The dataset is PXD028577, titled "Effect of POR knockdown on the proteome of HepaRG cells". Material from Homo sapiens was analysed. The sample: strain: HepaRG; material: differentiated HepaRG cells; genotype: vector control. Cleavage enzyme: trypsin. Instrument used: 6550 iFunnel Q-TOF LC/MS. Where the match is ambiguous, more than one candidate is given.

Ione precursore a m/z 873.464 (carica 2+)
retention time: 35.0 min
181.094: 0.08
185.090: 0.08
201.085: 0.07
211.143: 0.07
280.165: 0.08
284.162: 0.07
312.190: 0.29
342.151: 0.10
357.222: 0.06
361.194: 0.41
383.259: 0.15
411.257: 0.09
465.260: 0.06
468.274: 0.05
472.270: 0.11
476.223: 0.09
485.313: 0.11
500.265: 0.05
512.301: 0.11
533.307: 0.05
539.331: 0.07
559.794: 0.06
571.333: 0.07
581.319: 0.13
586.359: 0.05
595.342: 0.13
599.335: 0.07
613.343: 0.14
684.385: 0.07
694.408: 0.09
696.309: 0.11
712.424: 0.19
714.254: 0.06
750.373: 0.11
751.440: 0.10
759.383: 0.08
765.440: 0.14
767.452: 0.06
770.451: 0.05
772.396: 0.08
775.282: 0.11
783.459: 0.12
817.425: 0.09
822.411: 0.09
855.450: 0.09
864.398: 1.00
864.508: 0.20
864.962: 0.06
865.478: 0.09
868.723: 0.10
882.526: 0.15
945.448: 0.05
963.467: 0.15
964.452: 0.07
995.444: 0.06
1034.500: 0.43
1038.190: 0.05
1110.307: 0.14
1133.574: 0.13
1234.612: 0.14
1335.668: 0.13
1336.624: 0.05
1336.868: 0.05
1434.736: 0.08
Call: LPTVTTVAVPAGYDWR 0.99
Explained intensity: 59%
Protein match: Alanine--glyoxylate aminotransferase (AGXT, P21549)
Location: 318-333
Observed mass: 1744.913 Da
Order taken from the database: L1-P2, P10-A11, G12-Y13, W15-R16
Fragment assignments:
181.094: 0.08 ?
185.090: 0.08 ?
201.085: 0.07 ?
211.143: 0.07 b2
280.165: 0.08 ?
284.162: 0.07 ?
312.190: 0.29 b3
342.151: 0.10 ?
357.222: 0.06 ?
361.194: 0.41 y2
383.259: 0.15 ?
411.257: 0.09 b4
465.260: 0.06 ?
468.274: 0.05 ?
472.270: 0.11 ?
476.223: 0.09 y3
485.313: 0.11 ?
500.265: 0.05 ?
512.301: 0.11 b5
533.307: 0.05 ?
539.331: 0.07 ?
559.794: 0.06 ?
571.333: 0.07 ?
581.319: 0.13 ?
586.359: 0.05 ?
595.342: 0.13 b6-H2O
599.335: 0.07 internal PTVTTV
613.343: 0.14 ?
684.385: 0.07 ?
694.408: 0.09 b7-H2O
696.309: 0.11 y5
712.424: 0.19 b7
714.254: 0.06 ?
750.373: 0.11 ?
751.440: 0.10 ?
759.383: 0.08 y14-H2O^2+
765.440: 0.14 b8-H2O
767.452: 0.06 ?
770.451: 0.05 ?
772.396: 0.08 ?
775.282: 0.11 ?
783.459: 0.12 b8
817.425: 0.09 ?
822.411: 0.09 ?
855.450: 0.09 ?
864.398: 1.00 y7
864.508: 0.20 b9-H2O
864.962: 0.06 precursor-NH3^2+
865.478: 0.09 ?
868.723: 0.10 ?
882.526: 0.15 b9
945.448: 0.05 y8-H2O
963.467: 0.15 y8
964.452: 0.07 ?
995.444: 0.06 ?
1034.500: 0.43 y9
1038.190: 0.05 ?
1110.307: 0.14 ?
1133.574: 0.13 y10
1234.612: 0.14 y11
1335.668: 0.13 y12
1336.624: 0.05 ?
1336.868: 0.05 ?
1434.736: 0.08 y13